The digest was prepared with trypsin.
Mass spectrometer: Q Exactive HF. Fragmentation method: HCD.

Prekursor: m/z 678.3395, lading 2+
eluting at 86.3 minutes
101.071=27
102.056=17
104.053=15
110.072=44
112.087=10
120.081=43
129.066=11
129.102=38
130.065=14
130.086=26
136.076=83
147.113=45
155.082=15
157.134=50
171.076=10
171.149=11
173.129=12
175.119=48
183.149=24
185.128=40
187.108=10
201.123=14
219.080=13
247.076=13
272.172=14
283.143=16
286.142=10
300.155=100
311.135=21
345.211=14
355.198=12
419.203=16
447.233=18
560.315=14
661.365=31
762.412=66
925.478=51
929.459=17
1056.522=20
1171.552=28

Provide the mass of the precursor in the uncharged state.
Subtract 1.00728 from the m/z and multiply the result by 2: 1354.664 Da.

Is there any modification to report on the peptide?
No, nothing to report.

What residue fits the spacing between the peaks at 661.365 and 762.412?
The difference is 101.047, which corresponds to threonine (T), residue mass 101.048.

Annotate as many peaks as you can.
175.12: y1 +R, 447.23: y4 +NAS, 560.32: y5 +L, 661.37: y6 +T, 762.41: y7 +T, 925.48: y8 +Y, 1056.52: y9 +M, 1171.55: y10 +D, 185.13: b2 +LA, 300.16: b3 +D, 157.13: a2, 219.08: int DM-CO, 247.08: int DM, 104.05: M immonium, 112.09: R-NH3 immonium, 136.08: Y immonium

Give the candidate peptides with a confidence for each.
  LADMYTTLNASR (0.99)

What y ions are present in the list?
y1, y4, y5, y6, y7, y8, y9 and y10.

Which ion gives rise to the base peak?
That's b3 at m/z 300.155, in other words the first 3 residues (LAD), charge 1+.

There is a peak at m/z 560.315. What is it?
Peak at m/z 560.315, assigned y5: the last 5 residues (LNASR), charge 1+.

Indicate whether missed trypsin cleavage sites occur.
No site was missed.